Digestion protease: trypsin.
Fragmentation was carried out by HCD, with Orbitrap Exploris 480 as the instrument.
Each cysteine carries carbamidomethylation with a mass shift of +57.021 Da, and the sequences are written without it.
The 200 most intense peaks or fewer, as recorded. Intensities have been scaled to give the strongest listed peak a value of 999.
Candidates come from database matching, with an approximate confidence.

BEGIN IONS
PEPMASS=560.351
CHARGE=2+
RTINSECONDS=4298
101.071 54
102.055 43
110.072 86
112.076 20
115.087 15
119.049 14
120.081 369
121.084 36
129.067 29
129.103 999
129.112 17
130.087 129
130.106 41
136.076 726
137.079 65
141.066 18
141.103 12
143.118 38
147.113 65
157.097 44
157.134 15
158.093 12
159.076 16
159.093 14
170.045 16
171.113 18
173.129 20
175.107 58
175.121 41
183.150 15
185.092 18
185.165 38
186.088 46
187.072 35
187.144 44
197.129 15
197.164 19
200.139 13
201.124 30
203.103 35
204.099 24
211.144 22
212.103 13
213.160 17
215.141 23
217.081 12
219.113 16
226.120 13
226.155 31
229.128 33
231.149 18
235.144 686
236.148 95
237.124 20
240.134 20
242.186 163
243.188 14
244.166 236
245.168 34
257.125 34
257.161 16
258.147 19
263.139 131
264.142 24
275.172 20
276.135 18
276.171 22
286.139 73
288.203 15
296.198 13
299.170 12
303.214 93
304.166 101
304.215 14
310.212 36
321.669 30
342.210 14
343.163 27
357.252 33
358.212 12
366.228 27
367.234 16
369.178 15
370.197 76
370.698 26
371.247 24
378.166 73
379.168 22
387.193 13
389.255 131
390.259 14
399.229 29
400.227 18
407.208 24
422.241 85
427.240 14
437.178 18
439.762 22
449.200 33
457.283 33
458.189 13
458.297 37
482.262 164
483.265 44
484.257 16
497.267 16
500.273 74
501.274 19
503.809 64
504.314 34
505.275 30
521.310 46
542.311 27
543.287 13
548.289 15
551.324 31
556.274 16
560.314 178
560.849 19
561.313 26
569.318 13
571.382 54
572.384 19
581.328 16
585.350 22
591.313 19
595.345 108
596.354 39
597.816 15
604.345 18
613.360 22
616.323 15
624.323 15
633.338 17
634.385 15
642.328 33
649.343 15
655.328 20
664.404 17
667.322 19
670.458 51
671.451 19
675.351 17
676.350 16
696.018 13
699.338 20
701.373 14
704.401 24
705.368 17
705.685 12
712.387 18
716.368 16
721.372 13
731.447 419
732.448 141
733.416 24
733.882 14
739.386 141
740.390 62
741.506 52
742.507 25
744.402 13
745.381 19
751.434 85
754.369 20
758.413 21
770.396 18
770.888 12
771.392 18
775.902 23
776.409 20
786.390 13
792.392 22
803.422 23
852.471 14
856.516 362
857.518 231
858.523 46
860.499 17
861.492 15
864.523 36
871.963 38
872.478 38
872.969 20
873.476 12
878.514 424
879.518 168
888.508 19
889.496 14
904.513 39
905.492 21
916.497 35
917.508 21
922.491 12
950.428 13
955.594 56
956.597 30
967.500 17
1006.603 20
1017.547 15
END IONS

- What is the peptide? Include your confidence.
  - IKFPLVFQK: 0.90

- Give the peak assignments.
  imm(Q): 101.071
imm(F): 120.081
imm(F) isotope: 121.084
y1-H2O: 129.103
y1-NH3: 130.087
y1-H2O isotope: 130.106
y1: 147.113
b4-NH3 2+: 235.144
b2: 242.186
b2 isotope: 243.188
y2-H2O: 257.161
y2-NH3: 258.147
y2: 275.172
int(PLV): 310.212
int(FPL): 358.212
y6 2+: 366.228
b3-H2O: 371.247
b3: 389.255
b3 isotope: 390.259
y3: 422.241
y7 2+: 439.762
int(FPLV): 457.283
y8 2+: 503.809
y8 2+ isotope: 504.314
y4: 521.310
y6: 731.447
y6 isotope: 732.448
y7: 878.514
y7 isotope: 879.518
y8: 1006.603

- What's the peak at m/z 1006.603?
  The signal at m/z 1006.603 is annotated y8: the last 8 residues (KFPLVFQK), charge 1+.

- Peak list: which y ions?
  y1, y2, y3, y4, y6, y7 and y8.